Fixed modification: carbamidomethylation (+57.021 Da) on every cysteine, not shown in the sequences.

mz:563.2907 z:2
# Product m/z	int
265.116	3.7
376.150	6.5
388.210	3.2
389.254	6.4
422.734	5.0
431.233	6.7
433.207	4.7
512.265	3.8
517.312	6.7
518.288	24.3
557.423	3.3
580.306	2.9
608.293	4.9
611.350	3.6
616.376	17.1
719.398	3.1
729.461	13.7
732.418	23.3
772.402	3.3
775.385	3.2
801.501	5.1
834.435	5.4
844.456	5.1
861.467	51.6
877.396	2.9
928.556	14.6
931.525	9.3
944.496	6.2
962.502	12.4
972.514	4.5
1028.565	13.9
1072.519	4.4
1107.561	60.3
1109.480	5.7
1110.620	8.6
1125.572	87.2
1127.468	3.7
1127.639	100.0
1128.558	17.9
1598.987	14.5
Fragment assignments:
| m/z | ion |
|---|---|
| 389.254 | y(3) |
| 518.288 | y(4) |
| 732.418 | y(5) |
| 861.467 | y(6) |
| 431.233 | y(6)++ |
| 962.502 | y(7) |
| 265.116 | b(2) |
| 608.293 | b(4) |
| 944.496 | y(7)-H2O |
| 376.150 | b(3)-H2O |
| 1125.572 | parent |
Match: YTEK[hydroxyisobutyryl]ETLR
Reliability: fairly high, 90%
Modified residues: hydroxyisobutyrylation on K4 | Bonds covered: 5 of 7 | Source protein: Probable E3 ubiquitin-protein ligase HERC4 (Herc4, Q6PAV2) | Location: 1034-1041 | Organism: Mus musculus | Precursor neutral mass: 1124.567 Da | Order not shown by the fragments: T6-R8

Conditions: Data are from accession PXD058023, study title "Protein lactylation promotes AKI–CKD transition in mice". The sample analysed here came from Mus musculus. Sample details: material: kidney. Peptides were produced with trypsin as the protease. Measurements were performed with timsTOF Pro as the instrument. Processing: isotope clusters collapsed and converted to charge 1; other peaks left as measured.